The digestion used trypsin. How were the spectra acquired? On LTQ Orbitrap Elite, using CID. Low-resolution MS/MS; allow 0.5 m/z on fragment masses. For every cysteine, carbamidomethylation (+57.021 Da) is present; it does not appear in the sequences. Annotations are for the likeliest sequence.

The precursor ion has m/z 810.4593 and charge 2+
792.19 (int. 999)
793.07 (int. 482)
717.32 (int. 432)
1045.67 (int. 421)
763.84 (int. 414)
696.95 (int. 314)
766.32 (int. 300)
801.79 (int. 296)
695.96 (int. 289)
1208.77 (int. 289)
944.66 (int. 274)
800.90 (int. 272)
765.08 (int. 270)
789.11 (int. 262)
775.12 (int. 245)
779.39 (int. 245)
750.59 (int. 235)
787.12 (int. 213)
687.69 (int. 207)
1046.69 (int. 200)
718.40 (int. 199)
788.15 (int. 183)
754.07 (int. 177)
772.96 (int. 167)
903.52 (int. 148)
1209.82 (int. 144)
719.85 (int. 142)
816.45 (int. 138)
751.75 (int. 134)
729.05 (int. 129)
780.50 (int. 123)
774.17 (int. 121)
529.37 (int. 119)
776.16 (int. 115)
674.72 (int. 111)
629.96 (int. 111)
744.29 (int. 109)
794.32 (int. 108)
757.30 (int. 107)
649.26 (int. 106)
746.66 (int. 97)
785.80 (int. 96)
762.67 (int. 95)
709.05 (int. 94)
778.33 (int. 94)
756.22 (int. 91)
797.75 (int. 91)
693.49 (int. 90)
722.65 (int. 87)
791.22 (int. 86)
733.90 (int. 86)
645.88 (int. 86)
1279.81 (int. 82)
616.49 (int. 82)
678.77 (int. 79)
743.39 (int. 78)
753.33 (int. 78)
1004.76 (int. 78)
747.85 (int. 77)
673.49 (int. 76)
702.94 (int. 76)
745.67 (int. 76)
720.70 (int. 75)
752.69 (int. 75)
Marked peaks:
y(5) 529.37
y(6) +S 616.49
y(7) +T 717.32
y(8) +V 816.45
y(9) +K 944.66
y(10) +T 1045.67
y(11) +Y 1208.77
y(12) +A 1279.81
y(13)^2 +L 696.95
y(14)^2 +N 754.07
b(8) 903.52
b(9) +T 1004.76
precursor-H2O^2 801.79
y(7) M+1 718.40
y(10) M+1 1046.69
y(11) M+1 1209.82
Candidate: INLAYTKVTSPISGR, probability 99%
Mods: none
Chemical formula: C72H122N20O22
Theoretical neutral mass: 1618.9043 Da
Matched intensity: 30%
Bonds covered: 10 of 14
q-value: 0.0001
Order not fixed by the main ion series: P11-R15